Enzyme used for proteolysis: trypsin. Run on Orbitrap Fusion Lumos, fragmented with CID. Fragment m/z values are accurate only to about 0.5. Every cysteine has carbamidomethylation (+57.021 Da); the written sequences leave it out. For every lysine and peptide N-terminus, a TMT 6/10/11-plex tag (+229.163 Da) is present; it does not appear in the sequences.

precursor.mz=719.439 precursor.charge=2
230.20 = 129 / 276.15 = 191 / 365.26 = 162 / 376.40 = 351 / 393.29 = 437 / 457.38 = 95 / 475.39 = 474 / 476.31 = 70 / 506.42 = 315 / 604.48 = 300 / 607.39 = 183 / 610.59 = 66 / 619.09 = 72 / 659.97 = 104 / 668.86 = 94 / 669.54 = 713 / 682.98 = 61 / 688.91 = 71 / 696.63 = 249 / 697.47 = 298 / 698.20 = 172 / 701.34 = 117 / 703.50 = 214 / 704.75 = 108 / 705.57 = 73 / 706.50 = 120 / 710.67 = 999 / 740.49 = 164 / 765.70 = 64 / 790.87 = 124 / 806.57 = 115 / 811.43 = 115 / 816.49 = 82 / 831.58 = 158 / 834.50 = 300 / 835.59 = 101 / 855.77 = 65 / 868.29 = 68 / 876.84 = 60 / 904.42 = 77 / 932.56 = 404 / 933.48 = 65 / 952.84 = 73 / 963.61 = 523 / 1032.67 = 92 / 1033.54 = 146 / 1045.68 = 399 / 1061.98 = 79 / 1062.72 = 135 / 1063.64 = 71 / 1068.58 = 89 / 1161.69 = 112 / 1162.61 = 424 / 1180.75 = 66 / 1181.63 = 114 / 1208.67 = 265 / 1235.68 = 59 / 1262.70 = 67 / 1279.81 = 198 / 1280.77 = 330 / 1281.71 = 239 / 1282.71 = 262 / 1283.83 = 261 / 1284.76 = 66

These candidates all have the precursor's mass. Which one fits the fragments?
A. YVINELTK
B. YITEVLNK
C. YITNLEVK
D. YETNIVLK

Final answer: C, YITNLEVK. Matched b and y ion counts: 4 for A, 9 for B, 12 for C and 5 for D.

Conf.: 0.85
Lower-ranked matches: YLTNLEVK [0.15]
Annotation (top candidate): 376.40 (y_1); 475.39 (y_2); 604.48 (y_3); 831.58 (y_5); 932.56 (y_6); 1045.68 (y_7); 393.29 (b_1); 506.42 (b_2); 607.39 (b_3); 834.50 (b_5); 963.61 (b_6); 1062.72 (b_7); 457.38 (y_2-H2O); 703.50 (b_4-H2O); 816.49 (b_5-H2O); 365.26 (a_1); 806.57 (a_5); 710.67 (parent-H2O^2); 476.31 (y_2 isotope); 835.59 (b_5 isotope); 933.48 (y_6 isotope); 1063.64 (b_7 isotope)